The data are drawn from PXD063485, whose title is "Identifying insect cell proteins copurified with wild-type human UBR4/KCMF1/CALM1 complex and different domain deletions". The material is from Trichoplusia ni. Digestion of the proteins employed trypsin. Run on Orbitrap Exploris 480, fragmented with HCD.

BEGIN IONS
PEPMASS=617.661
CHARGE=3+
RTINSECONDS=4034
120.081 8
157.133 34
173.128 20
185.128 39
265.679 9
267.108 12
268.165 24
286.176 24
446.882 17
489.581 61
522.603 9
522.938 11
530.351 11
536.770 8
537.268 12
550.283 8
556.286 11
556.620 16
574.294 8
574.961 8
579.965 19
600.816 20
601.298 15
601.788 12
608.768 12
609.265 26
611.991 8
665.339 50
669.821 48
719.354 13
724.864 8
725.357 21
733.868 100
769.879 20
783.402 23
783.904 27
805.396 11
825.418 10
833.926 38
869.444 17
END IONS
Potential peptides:
- LATVHEFNFFDRARK | firm, 99%
Modified residues: none; Molecular formula: C85H127N25O22; Bond coverage: 7 of 14; Precursor neutral mass: 1849.961 Da
Interpreted peaks:
120.08 F immonium
157.13 a2
185.13 b2
265.68 y4(2+)
267.11 internal HE
268.17 b3-H2O
286.18 b3
522.60 y12(3+)
522.94 y12(3+)+i
530.35 y4
556.29 y13(3+)
556.62 y13(3+)+i
579.97 y14(3+)
600.82 y9(2+)
611.99 prec-NH3(3+)
665.34 y10(2+)
724.86 y11-H2O(2+)
725.36 y11-NH3(2+)
733.87 y11(2+)
783.40 y12(2+)
783.90 y12(2+)+i
825.42 y13-NH3(2+)
833.93 y13(2+)
869.44 y14(2+)